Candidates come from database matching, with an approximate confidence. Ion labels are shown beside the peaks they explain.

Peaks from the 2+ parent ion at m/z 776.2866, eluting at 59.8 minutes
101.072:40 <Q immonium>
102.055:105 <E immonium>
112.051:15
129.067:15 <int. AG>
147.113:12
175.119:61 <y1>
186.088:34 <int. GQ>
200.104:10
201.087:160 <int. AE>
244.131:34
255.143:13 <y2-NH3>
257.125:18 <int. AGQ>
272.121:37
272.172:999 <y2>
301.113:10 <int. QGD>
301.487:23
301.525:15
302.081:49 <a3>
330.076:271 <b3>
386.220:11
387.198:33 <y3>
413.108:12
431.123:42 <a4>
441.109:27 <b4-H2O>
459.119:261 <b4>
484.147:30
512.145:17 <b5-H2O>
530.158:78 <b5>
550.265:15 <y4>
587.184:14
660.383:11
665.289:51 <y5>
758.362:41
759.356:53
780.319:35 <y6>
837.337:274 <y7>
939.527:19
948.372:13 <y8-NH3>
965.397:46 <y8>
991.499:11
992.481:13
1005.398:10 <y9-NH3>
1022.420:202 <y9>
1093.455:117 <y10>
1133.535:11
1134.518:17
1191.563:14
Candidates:
  C(pyrocam)DAEAGQGDDYDPR 70%
Precursor neutral mass: 1550.559 Da

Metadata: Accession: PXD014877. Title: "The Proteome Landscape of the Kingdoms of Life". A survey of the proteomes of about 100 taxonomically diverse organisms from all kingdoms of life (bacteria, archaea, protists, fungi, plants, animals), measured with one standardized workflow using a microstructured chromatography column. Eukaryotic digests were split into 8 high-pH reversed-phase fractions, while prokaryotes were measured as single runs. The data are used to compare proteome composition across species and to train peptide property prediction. Sample conditions: organism: Gallus gallus; fraction: high-pH fraction 7. The proteins had been digested by trypsin. Recorded with HCD fragmentation (instrument: Q Exactive).